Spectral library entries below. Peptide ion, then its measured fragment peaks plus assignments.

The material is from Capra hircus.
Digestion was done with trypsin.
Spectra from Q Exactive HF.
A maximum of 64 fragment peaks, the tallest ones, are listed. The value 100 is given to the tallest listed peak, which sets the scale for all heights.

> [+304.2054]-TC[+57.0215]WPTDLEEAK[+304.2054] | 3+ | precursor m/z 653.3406
101.071	14	?
102.055	38	E immonium
106.032	10	?
110.071	97	?
129.102	12	?
130.065	23	?
133.043	19	C(cam) immonium
136.139	9	?
139.087	16	?
141.093	24	?
143.108	12	?
145.101	36	?
147.110	46	?
149.117	18	?
152.411	11	?
153.108	14	?
159.091	100	W immonium
159.104	12	?
163.111	17	?
171.112	11	?
171.866	10	?
171.936	11	?
175.120	18	?
199.108	13	?
201.125	20	?
201.183	78	?
203.183	54	?
205.191	22	?
219.193	60	?
221.195	27	?
223.201	16	?
227.415	20	?
233.132	11	?
235.120	9	?
245.130	10	?
296.122	20	?
305.209	26	whole tag
314.136	49	?
323.219	30	?
362.231	14	?
362.692	13	?
388.247	29	?
399.226	12	?
406.255	39	b1
418.287	10	?
451.314	81	y1
457.266	13	?
459.298	12	?
473.298	13	?
475.277	30	?
487.308	11	?
501.810	12	?
514.814	29	?
522.352	58	y2
538.289	24	a2
566.285	72	b2
633.381	18	y3-H2O
651.393	24	y3
661.364	20	?
724.371	51	a3
725.361	20	?
752.366	74	b3
780.432	18	y4
1065.498	44	b6
Match confidence: 99%

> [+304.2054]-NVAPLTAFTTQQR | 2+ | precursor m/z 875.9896
141.091	6	?
141.103	3	?
143.108	3	?
145.101	7	?
147.109	11	?
158.093	5	y1-NH3
159.104	4	?
175.119	21	y1
183.149	5	PL-CO internal
201.182	13	?
203.184	13	?
205.191	3	?
211.144	4	PL internal
219.192	7	?
221.194	5	?
230.113	3	TQ internal
286.150	6	y2-NH3
294.182	8	PLT-H2O internal
303.179	3	y2
305.208	7	?
312.191	7	PLT internal
365.219	7	?
374.230	3	?
383.228	5	APLT internal
391.257	9	a1
396.199	3	?
397.183	3	?
418.246	4	?
419.251	100	b1
420.237	6	?
431.238	3	y3
490.326	27	a2
502.301	3	?
517.335	4	?
518.320	39	b2
530.298	4	PLTAF internal
532.284	5	y4
561.367	5	a3
572.330	3	b3-NH3
589.357	29	b3
613.332	3	?
633.330	5	y5
780.396	6	y6
799.493	3	b5
851.436	9	y7
952.484	11	y8
971.575	4	b7
1065.566	5	y9
1118.601	10	?
1144.612	3	y10-H2O
1145.605	6	y10-NH3
1162.622	60	y10
1189.633	5	?
1233.657	36	y11
1243.623	5	?
1332.731	16	y12
1342.712	7	?
1402.752	6	?
1428.756	3	?
1429.746	6	?
1446.771	43	?
1447.750	7	?
1604.862	6	?
1608.872	6	?
Match confidence: 99%

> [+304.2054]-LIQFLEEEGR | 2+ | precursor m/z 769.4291
101.071	8	Q immonium
102.055	9	E immonium
112.087	12	R-NH3 immonium
139.087	7	?
141.092	6	?
141.104	8	?
143.104	5	?
145.101	16	?
147.109	16	?
158.093	14	y1-NH3
159.105	9	?
160.087	6	?
163.112	9	?
171.505	5	?
171.555	5	?
175.119	22	y1
201.180	18	?
203.184	18	?
205.191	8	?
215.115	9	y2-NH3
219.191	6	?
221.195	7	?
223.199	5	?
227.424	27	?
232.140	41	y2
242.151	16	IQ internal
243.134	6	LE internal
259.093	6	EE internal
261.160	6	FL internal
276.133	7	QF internal
304.226	19	?
305.210	17	whole tag
311.186	5	?
313.195	6	?
355.236	10	?
361.183	26	y3
372.186	7	?
389.218	9	IQF internal
390.200	7	FLE internal
390.299	13	a1
418.293	78	b1
490.225	19	y4
503.381	7	a2
531.379	22	b2
601.258	5	y5-H2O
619.270	12	y5
659.440	16	b3
732.351	15	y6
778.509	6	a4
806.503	12	b4
879.423	24	y7
919.588	6	b5
989.473	10	y8-H2O
990.442	18	y8-NH3
1007.483	35	y8
1120.564	73	y9
1130.550	9	?
1233.647	100	?
1319.662	10	?
1373.755	6	?
1389.729	6	?
1391.746	16	?
1395.753	12	?
1397.757	8	?
Match confidence: 99%